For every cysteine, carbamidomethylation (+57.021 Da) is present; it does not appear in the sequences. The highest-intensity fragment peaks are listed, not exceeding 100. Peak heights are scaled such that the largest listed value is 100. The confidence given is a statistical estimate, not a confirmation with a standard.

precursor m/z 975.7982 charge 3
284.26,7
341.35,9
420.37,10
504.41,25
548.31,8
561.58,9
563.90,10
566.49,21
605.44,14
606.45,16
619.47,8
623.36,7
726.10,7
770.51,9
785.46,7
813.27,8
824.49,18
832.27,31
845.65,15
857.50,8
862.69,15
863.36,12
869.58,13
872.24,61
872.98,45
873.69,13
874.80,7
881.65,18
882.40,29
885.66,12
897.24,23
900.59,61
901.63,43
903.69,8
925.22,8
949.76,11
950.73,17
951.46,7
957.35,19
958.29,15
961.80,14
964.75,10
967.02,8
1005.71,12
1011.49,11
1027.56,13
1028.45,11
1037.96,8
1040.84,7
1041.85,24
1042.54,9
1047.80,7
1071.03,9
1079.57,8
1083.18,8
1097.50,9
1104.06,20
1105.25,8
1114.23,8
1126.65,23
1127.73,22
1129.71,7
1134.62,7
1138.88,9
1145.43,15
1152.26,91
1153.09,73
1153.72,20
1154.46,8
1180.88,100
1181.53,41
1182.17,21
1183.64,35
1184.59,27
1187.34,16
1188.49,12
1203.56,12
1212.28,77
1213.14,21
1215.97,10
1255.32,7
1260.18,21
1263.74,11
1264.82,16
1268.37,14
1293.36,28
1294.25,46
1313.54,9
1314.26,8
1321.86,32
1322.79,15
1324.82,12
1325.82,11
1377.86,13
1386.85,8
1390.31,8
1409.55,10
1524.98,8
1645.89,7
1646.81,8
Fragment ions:
504.41 → y4
619.47 → y5
845.65 → y7
1134.62 → y9
1263.74 → y10
1645.89 → y14
872.24 → y15++
900.59 → y16++
1152.26 → y21++
1180.88 → y22++
1293.36 → y24++
1321.86 → y25++
881.65 → y25+++
284.26 → b3
341.35 → b4
566.49 → b6
623.36 → b7
1027.56 → b11
1126.65 → b12
563.90 → b12++
1183.64 → b13
726.10 → b16++
832.27 → b18++
1040.84 → b21++
1097.50 → b22++
1154.46 → b23++
1268.37 → b25++
1324.82 → b26++
1390.31 → b27++
420.37 → b5-H2O
548.31 → b6-H2O
605.44 → b7-H2O
1184.59 → b13 iso1
1646.81 → y14 iso1
Best hit: GPEGPQGPP(+15.99)GHVGPP(+15.99)GPDECEILDIIMK (65%)
Measured neutral mass: 2924.373 Da

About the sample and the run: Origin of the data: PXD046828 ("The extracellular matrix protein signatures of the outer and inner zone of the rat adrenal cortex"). Taxonomy: Rattus norvegicus. Experimental condition: strain: Sprague-Dawley; extract: decellularized extracellular matrix; sex: female. The protein sample was treated with trypsin for digestion. Note that the data were acquired on LTQ Orbitrap Velos with CID fragmentation. Fragments were measured at unit resolution, so match them within 0.5 m/z.